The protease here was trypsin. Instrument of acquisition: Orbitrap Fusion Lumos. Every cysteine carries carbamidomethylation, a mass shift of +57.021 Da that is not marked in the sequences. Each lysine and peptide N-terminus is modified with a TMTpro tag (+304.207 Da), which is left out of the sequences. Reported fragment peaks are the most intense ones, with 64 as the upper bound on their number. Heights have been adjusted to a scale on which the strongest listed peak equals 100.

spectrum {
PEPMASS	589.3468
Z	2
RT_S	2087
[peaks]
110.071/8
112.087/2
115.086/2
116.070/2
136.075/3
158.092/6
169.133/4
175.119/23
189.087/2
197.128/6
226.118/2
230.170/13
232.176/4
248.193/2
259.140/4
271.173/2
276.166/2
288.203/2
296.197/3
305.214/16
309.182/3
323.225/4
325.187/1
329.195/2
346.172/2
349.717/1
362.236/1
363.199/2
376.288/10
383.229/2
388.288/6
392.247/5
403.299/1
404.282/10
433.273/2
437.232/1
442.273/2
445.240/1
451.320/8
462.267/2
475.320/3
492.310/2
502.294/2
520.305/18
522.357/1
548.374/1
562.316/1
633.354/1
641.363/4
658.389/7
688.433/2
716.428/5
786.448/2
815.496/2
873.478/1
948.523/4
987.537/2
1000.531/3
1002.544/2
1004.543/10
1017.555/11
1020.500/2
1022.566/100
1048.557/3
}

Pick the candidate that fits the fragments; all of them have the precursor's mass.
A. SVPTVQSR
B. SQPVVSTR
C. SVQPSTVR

Answer: B, SQPVVSTR. Number of matched b and y ions: 3 for A, 10 for B and 5 for C.

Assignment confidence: firm, 99%
Annotated peaks: [(175.119, "y1"), (276.166, "y2"), (363.199, "y3"), (462.267, "y4"), (658.389, "y6"), (786.448, "y7"), (392.247, "b1"), (520.305, "b2"), (716.428, "b4"), (815.496, "b5"), (158.092, "y1-17"), (259.140, "y2-17"), (346.172, "y3-17"), (445.240, "y4-17"), (641.363, "y6-17"), (502.294, "b2-18"), (492.310, "a2"), (688.433, "a4"), (296.197, "int PVV"), (325.187, "int QPV"), (383.229, "int PVVS"), (112.087, "imm R-17"), (305.214, "tag ion")]